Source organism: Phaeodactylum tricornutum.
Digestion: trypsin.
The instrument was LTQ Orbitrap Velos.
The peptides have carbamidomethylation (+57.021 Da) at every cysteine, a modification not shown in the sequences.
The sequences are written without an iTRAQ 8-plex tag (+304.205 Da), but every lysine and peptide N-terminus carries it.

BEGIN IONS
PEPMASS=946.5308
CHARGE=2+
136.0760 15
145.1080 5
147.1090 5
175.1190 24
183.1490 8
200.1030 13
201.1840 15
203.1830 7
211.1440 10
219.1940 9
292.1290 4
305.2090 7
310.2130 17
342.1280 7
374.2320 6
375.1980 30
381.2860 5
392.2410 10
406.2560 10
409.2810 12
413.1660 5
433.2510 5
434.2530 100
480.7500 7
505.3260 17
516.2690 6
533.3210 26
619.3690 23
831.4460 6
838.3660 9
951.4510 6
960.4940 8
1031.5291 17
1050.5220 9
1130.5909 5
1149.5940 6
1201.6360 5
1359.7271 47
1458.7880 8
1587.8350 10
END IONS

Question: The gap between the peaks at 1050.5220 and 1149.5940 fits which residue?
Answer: gap=99.0720; residue=valine (V); residue mass=99.0684

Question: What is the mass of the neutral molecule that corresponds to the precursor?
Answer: Evaluating 2 × (m/z − 1.00728) gives 1891.047 Da.

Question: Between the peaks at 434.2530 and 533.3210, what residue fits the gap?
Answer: Difference 99.0680, in line with valine (V) (residue mass 99.0684).

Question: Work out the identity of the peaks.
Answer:
434.2530 b1
1359.7271 y13
375.1980 y3
533.3210 b2
175.1190 y1
505.3260 a2
310.2130 int. VPL
409.2810 int. VPLV
211.1440 int. PL
406.2560 a1
1050.5220 y10
838.3660 y8
1458.7880 y14
183.1490 int. PL-CO
951.4510 y9
1149.5940 y11
292.1290 int. GFS

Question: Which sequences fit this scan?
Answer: EVPLVVIGGFSDAER
Confidence: very high, 99%

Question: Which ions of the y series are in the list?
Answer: y1, y3, y8, y9, y10, y11, y13 and y14.

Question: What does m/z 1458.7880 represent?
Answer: m/z 1458.7880 is assigned as y14, that is, the last 14 residues (VPLVVIGGFSDAER), charge 1+.